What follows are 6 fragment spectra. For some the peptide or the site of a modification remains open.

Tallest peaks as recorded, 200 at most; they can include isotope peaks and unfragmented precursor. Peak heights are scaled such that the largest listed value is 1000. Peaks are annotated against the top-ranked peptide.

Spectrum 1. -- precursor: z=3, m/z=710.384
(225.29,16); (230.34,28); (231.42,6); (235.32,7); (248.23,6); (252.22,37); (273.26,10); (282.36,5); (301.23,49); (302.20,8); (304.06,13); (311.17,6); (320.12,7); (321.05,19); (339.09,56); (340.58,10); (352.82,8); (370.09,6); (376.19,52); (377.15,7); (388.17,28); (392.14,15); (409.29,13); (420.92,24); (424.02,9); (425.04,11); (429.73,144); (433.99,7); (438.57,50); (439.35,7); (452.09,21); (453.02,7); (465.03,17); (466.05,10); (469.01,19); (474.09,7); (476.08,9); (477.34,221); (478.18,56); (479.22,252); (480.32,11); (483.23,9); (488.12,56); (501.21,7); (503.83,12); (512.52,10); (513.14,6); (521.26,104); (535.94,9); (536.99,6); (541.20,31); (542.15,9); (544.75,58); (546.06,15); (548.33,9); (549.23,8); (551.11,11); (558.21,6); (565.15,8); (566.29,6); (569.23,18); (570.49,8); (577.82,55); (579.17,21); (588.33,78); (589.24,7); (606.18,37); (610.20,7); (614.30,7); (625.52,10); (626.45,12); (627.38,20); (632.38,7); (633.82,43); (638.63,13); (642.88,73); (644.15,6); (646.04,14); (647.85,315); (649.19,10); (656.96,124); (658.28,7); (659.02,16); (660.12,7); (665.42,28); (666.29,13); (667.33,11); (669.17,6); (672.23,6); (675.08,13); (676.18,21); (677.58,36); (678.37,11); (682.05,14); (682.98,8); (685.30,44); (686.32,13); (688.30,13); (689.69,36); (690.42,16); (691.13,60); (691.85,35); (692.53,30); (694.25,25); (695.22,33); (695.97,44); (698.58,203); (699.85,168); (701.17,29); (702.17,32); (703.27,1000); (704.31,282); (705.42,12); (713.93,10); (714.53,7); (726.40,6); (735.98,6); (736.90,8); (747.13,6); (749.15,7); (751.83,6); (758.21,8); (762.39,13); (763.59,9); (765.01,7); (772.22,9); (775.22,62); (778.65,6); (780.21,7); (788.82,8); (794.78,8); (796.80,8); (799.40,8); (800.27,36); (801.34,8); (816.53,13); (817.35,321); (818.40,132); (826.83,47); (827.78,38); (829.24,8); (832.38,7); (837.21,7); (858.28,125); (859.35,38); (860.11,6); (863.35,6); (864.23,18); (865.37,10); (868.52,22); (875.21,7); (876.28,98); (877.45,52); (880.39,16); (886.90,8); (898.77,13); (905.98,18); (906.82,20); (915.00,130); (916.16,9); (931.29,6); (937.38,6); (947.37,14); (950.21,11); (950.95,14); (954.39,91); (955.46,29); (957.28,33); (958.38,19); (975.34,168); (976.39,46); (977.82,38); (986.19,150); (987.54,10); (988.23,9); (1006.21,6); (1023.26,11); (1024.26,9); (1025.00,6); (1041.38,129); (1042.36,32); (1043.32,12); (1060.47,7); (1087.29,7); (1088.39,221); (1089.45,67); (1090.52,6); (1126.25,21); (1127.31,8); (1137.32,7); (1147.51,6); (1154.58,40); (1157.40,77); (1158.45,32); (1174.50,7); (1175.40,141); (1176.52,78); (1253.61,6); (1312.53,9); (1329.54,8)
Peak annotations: y1 = 376.19 | y1 isotope = 377.15 | y2 or y6++ = 477.34 | b8-H2O++ = 479.22 | b8++ = 488.12 | y7++ = 521.26 | b4 = 541.20 | b4 isotope = 542.15 | b9++ = 544.75 | y8++ = 577.82 | b10-H2O++ = 579.17 | y3 = 606.18 | b11-H2O++ = 647.85 | b11++ = 656.96 | a5 = 676.18 | y4-H2O = 685.30 | y4-H2O isotope = 686.32 | y4 = 703.27 | b6 = 775.22 | y5-NH3 = 800.27 | y5-NH3 isotope = 801.34 | y5 = 817.35 | y5 isotope = 818.40 | b14++ = 826.83 | b7-H2O = 858.28 | b7 = 876.28 | y15++ = 915.00 | y6 = 954.39 | y6 isotope = 955.46 | b8 = 975.34 | b8 isotope = 976.39 | y7 = 1041.38 | y7 isotope = 1042.36 | b9 = 1088.39 | b9 isotope = 1089.45 | y8 = 1154.58 | b10 = 1175.40 | b10 isotope = 1176.52
First choice: (tmt)-AS(-h2o)GNYATVISHNPETK(tmt) (probable)

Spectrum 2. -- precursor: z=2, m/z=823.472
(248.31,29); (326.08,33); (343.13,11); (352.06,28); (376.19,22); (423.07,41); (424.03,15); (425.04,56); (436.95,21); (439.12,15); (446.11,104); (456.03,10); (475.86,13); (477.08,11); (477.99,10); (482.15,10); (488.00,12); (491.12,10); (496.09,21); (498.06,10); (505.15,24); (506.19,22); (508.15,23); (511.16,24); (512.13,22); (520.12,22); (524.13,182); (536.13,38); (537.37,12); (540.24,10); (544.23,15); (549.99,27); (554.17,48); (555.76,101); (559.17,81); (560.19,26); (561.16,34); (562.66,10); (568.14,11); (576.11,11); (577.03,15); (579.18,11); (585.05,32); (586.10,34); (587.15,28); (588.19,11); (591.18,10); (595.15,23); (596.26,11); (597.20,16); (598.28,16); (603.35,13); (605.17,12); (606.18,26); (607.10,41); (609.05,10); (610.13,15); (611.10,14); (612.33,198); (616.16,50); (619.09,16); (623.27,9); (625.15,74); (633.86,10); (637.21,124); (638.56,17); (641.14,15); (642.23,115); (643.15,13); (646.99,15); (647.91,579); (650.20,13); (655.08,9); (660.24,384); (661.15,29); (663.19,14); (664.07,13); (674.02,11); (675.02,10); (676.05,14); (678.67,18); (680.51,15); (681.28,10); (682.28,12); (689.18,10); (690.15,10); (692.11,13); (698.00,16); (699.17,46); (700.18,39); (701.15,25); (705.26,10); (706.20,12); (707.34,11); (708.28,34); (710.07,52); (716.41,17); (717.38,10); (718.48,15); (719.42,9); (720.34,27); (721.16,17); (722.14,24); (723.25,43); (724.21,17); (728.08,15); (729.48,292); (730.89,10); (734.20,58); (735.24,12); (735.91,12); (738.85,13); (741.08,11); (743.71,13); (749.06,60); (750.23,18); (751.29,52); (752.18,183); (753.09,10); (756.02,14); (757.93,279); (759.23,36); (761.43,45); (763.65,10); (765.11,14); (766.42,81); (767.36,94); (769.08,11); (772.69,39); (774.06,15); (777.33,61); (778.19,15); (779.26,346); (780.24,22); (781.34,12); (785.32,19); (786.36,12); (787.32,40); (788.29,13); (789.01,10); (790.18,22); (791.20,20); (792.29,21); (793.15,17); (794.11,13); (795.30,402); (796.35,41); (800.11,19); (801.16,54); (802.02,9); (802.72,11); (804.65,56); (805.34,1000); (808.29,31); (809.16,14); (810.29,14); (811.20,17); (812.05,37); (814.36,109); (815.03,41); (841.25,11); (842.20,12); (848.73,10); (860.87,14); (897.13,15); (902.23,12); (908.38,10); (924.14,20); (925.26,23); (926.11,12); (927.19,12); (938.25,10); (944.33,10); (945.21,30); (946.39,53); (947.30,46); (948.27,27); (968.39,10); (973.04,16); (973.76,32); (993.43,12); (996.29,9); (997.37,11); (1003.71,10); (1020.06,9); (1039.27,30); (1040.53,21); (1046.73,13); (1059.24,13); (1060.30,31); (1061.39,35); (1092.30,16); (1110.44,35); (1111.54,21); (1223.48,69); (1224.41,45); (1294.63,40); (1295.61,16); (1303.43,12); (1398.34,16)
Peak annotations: y3 = 352.06 | b5-NH3 = 779.26 | b5-NH3 isotope = 780.24 | precursor-H2O++ = 814.36 | b11 = 1294.63 | b11 isotope = 1295.61
First choice: (tmt)-IINEPTAAAIAYGL (probable)

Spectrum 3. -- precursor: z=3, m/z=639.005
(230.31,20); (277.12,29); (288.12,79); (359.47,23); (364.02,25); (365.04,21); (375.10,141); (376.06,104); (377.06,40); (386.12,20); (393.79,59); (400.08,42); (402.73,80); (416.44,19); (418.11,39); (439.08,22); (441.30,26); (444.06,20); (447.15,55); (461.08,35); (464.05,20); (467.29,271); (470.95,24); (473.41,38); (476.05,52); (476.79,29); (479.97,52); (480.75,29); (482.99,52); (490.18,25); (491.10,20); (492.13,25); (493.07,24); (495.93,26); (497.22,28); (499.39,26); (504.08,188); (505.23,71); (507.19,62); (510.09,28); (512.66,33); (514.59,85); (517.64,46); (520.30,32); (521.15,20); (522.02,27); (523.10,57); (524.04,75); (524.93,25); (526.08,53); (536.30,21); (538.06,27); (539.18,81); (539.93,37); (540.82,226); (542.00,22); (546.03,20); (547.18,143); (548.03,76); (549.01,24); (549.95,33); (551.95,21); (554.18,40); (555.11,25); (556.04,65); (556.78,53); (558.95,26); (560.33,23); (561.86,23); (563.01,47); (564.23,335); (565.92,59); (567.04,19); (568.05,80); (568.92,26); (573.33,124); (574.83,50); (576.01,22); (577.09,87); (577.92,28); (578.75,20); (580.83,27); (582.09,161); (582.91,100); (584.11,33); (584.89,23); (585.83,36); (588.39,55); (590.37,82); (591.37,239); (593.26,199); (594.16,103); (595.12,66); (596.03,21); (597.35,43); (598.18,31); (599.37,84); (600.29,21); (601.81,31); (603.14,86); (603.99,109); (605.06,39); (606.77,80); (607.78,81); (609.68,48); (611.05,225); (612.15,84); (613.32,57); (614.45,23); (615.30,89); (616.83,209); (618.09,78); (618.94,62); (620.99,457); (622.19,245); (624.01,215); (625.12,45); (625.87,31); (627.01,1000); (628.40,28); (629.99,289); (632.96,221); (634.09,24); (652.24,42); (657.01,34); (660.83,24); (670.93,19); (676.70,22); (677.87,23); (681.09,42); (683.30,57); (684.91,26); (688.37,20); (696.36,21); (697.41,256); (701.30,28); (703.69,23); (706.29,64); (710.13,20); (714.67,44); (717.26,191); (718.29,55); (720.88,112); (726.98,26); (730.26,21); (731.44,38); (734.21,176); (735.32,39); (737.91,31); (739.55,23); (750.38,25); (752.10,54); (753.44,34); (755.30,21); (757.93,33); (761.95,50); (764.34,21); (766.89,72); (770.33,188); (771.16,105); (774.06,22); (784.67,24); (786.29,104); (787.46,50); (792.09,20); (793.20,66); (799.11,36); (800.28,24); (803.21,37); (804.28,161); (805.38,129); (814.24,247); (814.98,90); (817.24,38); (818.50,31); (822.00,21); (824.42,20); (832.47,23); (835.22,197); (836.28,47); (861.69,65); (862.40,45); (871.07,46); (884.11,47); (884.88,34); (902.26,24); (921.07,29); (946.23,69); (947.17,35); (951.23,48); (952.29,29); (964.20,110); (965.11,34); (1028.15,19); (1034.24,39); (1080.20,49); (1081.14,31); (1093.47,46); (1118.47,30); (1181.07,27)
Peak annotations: y2 = 288.12 | y3 = 375.10 | b7-H2O++ = 467.29 | b2 = 490.18 | y4 = 504.08 | y4 isotope = 505.23 | b8++ = 540.82 | b3 = 547.18 | b9++ = 591.37 | b11-H2O++ = 697.41 | b5 = 717.26 | b5 isotope = 718.29 | y6 = 734.21 | y6 isotope = 735.32 | b6-H2O = 786.29 | b6-H2O isotope = 787.46 | b6 = 804.28 | b13++ = 814.24 | y7 = 835.22 | y7 isotope = 836.28 | y8 = 964.20 | y8 isotope = 965.11
First choice: (tmt)-FIGGLSFETTEESLR (secure)

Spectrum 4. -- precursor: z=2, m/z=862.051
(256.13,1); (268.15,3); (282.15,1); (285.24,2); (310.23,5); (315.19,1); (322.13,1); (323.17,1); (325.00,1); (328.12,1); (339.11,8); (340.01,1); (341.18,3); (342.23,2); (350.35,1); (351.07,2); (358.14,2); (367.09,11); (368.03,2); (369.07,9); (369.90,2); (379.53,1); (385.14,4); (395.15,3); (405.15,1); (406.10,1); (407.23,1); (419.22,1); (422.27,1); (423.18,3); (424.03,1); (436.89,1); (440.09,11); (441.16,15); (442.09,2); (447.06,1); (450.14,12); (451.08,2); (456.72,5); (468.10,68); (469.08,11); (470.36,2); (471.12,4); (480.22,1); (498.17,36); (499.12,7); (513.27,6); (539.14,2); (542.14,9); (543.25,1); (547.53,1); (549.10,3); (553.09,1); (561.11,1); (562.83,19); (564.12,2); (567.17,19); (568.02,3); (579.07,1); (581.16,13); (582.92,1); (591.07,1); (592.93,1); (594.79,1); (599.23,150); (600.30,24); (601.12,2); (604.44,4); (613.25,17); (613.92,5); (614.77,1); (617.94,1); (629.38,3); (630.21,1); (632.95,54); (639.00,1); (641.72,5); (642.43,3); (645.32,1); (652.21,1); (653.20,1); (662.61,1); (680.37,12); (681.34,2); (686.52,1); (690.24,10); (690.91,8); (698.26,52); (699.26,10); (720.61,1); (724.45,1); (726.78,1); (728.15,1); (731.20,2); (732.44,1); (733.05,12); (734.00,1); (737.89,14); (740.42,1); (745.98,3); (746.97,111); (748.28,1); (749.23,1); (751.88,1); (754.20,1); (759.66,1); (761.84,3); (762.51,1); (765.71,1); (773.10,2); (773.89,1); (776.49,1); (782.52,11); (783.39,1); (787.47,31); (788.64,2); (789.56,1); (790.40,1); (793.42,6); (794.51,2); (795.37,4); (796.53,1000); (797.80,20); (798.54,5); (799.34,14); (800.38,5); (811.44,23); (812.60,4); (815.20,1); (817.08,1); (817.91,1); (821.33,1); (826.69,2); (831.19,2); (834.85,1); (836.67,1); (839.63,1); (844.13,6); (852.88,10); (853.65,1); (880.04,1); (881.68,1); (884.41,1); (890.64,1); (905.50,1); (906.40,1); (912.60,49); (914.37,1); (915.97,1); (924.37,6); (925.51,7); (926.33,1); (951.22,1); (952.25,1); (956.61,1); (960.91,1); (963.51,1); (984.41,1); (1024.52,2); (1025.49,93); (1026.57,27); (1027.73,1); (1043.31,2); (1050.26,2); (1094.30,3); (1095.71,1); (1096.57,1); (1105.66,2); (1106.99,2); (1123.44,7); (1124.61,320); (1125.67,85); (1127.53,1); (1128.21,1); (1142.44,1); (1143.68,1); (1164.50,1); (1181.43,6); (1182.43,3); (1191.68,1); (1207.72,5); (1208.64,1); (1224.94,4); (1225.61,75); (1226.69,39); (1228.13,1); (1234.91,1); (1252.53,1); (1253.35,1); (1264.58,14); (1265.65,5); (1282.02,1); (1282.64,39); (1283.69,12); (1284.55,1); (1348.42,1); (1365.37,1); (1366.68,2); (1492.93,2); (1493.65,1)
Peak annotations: y5 = 498.17 | y5 isotope = 499.12 | y6 = 599.23 | y6 isotope = 600.30 | y7 = 698.26 | y7 isotope = 699.26 | y8 = 811.44 | y8 isotope = 812.60 | b7 = 912.60 | b8 = 1025.49 | b8 isotope = 1026.57 | b9 = 1124.61 | b9 isotope = 1125.67 | b10 = 1225.61 | b10 isotope = 1226.69 | b11 = 1282.64 | b11 isotope = 1283.69
First choice: (tmt)-QLASGLLLVTGPLVL (probable)

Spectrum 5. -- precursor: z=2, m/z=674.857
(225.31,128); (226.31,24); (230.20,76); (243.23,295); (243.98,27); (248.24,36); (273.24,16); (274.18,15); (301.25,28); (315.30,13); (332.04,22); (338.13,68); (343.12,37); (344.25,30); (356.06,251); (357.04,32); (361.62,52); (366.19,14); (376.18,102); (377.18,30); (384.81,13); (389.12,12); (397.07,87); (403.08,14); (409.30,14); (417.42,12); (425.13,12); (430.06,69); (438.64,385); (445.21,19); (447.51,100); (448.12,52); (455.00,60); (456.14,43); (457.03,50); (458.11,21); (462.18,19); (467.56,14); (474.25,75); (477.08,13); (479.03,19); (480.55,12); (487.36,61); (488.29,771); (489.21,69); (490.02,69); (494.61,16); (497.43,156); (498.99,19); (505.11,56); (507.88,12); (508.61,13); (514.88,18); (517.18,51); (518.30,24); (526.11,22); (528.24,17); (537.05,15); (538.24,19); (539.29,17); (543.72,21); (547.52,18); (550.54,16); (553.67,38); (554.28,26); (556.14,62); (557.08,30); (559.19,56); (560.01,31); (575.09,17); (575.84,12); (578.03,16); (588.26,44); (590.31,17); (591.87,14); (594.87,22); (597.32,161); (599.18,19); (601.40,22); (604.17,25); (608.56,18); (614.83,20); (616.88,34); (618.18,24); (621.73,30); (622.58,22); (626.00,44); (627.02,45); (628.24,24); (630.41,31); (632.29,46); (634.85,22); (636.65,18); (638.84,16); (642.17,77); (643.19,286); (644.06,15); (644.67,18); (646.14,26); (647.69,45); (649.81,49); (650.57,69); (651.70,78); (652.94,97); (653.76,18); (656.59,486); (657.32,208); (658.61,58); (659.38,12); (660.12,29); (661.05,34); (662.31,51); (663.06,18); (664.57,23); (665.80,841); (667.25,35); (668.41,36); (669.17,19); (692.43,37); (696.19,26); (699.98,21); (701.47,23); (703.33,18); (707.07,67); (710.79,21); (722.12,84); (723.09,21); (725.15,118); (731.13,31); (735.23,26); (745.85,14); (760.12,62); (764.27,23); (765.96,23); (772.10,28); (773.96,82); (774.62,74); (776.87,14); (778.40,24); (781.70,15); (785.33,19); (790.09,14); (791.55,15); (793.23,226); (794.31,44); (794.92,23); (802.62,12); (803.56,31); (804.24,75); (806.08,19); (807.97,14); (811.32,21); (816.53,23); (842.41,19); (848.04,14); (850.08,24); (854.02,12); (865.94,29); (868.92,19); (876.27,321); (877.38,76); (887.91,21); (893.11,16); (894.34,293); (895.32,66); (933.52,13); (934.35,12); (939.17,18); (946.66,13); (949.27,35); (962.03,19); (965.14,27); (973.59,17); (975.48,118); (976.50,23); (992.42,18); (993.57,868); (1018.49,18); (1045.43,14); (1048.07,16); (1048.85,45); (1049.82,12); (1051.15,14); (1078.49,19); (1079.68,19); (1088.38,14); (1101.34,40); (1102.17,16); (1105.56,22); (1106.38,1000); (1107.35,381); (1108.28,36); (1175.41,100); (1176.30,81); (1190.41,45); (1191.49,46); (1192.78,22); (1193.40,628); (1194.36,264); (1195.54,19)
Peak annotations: y2 = 243.23 | y3 = 356.06 | y3 isotope = 357.04 | y4 = 455.00 | y5 = 556.14 | y5 isotope = 557.08 | b4 = 559.19 | precursor-H2O++ = 665.80 | b5 = 722.12 | b5 isotope = 723.09 | b6 = 793.23 | b6 isotope = 794.31 | b7-H2O = 876.27 | b7 = 894.34 | b7 isotope = 895.32 | b8-H2O = 975.48 | b8 = 993.57 | b9 = 1106.38 | b9 isotope = 1107.35 | b10-H2O = 1175.41 | b10-H2O isotope = 1176.30 | b10 = 1193.40 | b10 isotope = 1194.36
First choice: (tmt)-ASGNYATVISH (secure)

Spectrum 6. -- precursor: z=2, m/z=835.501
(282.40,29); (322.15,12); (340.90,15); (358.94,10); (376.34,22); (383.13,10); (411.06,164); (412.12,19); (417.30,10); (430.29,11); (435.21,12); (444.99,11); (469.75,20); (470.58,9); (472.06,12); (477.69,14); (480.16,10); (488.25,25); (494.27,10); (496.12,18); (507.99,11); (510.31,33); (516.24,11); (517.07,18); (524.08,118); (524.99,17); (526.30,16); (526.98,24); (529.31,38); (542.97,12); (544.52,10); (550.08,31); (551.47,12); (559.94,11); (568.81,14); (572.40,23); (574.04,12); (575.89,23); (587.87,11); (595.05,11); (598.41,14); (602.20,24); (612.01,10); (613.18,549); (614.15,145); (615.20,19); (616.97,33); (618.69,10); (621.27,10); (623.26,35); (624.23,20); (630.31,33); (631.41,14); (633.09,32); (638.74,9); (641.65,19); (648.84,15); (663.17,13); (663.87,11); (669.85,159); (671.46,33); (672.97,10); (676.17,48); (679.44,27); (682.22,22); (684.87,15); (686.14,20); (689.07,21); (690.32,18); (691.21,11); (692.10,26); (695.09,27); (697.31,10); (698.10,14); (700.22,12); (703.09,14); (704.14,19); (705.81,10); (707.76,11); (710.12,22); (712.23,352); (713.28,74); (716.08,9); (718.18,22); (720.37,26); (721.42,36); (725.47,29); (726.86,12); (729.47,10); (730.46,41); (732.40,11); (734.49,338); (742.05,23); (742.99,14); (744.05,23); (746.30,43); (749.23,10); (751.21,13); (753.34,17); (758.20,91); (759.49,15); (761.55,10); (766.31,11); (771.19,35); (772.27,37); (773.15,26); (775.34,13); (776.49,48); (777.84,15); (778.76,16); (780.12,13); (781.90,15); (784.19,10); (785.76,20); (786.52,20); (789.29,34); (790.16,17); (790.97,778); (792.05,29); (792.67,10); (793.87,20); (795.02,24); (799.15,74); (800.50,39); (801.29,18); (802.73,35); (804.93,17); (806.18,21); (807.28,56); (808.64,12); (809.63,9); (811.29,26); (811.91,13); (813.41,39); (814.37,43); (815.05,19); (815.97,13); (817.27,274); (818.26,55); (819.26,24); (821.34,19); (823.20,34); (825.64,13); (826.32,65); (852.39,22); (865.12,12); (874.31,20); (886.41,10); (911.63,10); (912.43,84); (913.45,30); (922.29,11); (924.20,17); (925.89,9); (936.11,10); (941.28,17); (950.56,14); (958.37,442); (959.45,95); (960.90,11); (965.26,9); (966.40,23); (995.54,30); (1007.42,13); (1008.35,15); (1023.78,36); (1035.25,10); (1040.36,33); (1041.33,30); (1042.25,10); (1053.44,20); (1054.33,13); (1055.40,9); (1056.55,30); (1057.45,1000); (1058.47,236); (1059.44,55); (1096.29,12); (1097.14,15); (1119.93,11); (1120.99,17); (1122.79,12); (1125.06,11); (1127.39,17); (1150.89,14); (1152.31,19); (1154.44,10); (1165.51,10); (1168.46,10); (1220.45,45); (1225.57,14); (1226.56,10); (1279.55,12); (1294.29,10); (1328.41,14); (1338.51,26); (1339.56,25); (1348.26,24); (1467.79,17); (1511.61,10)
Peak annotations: a4 = 602.20 | y6 = 613.18 | y6 isotope = 614.15 | b4 = 630.31 | b4 isotope = 631.41 | y7 = 712.23 | y7 isotope = 713.28 | b5 = 758.20 | y8-H2O = 807.28 | a6 = 817.27 | y9 = 912.43 | y9 isotope = 913.45 | b7 = 958.37 | b7 isotope = 959.45 | b8 = 1057.45 | b8 isotope = 1058.47
First choice: (tmt)-ISSIQSIVPALEIA (favoured)

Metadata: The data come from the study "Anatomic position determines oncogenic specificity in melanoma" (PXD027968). Species sampled: Homo sapiens. Sample details: strain: WM3918; material: melanoma cells; genotype: CRKL overexpression; extract: anti-V5 immunoprecipitation; multiplexed groups: V5-tagged CRKL bait (6 replicates) and untagged CRKL control (5 replicates). Proteins were proteolysed with trypsin. Fragment spectra were generated by CID and measured on Orbitrap Fusion Lumos. Fragments were measured at unit resolution, so match them within 0.5 m/z.